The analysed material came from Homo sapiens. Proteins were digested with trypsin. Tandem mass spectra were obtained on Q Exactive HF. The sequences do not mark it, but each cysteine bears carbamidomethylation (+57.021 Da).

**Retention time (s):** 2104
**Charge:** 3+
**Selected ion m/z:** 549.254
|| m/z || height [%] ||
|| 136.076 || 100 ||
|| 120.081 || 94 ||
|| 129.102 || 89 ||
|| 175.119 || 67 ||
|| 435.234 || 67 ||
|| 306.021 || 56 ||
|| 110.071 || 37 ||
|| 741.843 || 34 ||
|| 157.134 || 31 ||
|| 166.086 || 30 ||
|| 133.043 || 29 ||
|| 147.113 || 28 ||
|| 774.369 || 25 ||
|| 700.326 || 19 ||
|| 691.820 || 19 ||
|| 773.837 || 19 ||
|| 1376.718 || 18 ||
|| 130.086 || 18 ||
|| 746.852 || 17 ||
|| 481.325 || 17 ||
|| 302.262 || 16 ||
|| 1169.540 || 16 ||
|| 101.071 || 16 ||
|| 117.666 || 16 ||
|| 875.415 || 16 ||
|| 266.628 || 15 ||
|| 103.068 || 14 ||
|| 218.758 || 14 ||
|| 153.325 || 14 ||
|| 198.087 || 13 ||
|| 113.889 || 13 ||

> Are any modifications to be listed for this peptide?
Yes: oxidation on M2.

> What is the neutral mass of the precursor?
From (m/z − 1.00728) × 3 we get 1644.740 Da.

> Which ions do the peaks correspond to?
175.119 y1, 435.234 y3, 700.326 y10^2+, 773.837 y11^2+, 266.628 b4^2+, 774.369 b6, 691.820 y10-NH3^2+, 741.843 y11-CH4SO^2+, 133.043 imm(C(cam)), 136.076 imm(Y)

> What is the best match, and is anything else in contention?
VM[Oxidation]ERLEYCNPYR
Estimated probability: 99%

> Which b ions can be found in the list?
b4 and b6.

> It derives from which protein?
Ferrochelatase, mitochondrial (FECH, P22830), residues 287 to 298.

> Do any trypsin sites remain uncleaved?
n = 1; after R4.

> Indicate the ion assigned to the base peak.
What appears at m/z 136.076 is imm(Y), namely the immonium ion of tyrosine.